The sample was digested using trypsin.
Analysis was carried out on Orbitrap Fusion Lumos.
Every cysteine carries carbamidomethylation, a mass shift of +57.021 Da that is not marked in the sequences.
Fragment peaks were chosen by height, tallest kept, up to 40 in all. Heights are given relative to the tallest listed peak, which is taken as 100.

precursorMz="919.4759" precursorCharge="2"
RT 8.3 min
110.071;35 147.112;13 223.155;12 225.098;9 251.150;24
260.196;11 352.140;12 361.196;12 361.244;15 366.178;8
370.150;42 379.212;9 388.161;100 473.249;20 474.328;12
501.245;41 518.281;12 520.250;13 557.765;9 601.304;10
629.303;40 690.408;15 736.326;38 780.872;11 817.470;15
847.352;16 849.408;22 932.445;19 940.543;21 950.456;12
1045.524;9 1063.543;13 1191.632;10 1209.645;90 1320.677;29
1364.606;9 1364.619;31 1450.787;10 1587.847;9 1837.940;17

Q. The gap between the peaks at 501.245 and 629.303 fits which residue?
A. Between the peaks lies a gap of 128.058, matching glutamine (Q), for which the residue mass is 128.059.

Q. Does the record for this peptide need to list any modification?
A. Nope.

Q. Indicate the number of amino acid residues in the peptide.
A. It has 16 residues.

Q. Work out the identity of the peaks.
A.
y1+	147.11
y2+	260.20
y3+	361.24
y4+	474.33
y6+	690.41
y8+	940.54
y11+	1209.65
y13+	1450.79
y14+	1587.85
b3+	388.16
b4+	501.25
b5+	629.30
b12+	1364.62
y11-H2O+	1191.63
y12-NH3+	1320.68
b3-H2O+	370.15
b14-H2O++	780.87
a4+	473.25
a5+	601.30
precursor+	1837.94
int HL-CO	223.16
int SH	225.10
int HL	251.15
int DHL	366.18
int PGDHL	520.25
H immonium	110.07

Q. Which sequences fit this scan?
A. YSHLQPGDHLTDITLK
Confidence: near certain
Close rivals: none